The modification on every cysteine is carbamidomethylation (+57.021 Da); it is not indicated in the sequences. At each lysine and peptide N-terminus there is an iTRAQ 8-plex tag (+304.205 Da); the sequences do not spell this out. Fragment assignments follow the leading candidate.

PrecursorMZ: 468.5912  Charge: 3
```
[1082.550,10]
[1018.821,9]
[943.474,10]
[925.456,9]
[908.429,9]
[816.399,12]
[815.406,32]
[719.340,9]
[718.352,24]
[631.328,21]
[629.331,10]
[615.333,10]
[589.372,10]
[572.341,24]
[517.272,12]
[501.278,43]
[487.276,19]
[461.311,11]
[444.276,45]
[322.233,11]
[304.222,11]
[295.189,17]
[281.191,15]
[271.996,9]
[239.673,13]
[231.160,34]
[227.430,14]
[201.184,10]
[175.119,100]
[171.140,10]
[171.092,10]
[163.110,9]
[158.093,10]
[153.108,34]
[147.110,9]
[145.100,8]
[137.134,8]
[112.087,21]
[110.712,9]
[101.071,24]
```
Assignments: 175.119 y1+ +R, 517.272 y4+ +NLD, 631.328 y5+ +N, 718.352 y6+ +S, 815.406 y7+ +P, 943.474 y8+ +Q, 461.311 b1+ +R, 231.160 b1++, 589.372 b2+ +Q, 295.189 b2++, 501.278 b6++, 615.333 b8++ +LD, 158.093 y1-NH3+, 925.456 y8-H2O+, 572.341 b2-NH3+, 101.071 immonium Q, 112.087 immonium R-NH3
Likeliest peptide: RQPSNNLDR, probability 0.99
Modified residues: only the fixed ones; Elemental formula: C50[13C]7H98N21[15N]O19; Intensity explained: 58%; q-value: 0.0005; Order taken from the database: L7-D8

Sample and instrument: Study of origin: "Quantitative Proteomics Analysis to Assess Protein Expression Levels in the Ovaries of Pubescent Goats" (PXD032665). Species: Capra hircus. Sample details: strain: Anhui white goat; material: ovary; itraq mix: prepubertal and pubertal ovaries. Digested with trypsin. Spectrometer: Q Exactive HF.